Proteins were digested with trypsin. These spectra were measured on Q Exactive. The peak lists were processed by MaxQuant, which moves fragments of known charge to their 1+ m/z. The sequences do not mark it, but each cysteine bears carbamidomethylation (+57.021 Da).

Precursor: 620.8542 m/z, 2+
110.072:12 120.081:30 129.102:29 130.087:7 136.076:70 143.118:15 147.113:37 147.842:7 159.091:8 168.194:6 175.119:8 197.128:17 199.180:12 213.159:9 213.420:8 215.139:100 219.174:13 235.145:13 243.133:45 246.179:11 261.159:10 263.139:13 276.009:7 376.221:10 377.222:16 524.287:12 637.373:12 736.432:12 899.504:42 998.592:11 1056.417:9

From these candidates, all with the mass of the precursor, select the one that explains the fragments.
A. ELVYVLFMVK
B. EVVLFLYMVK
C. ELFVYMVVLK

A, ELVYVLFMVK. Matched ions (b and y): 8 for A, 3 for B and 3 for C.

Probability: 99%
Peaks accounted for: 215.139 is a(2), 136.076 is imm Y, 243.133 is b(2), 899.504 is y(7), 147.113 is y(1), 120.081 is imm F, 129.102 is y(1)-H2O, 377.222 is y(3), 263.139 is int VY, 235.145 is int VY-CO, 637.373 is y(5), 524.287 is y(4), 736.432 is y(6), 246.179 is y(2), 261.159 is int LF, 376.221 is int LVY, 213.159 is int LV, 130.087 is y(1)-NH3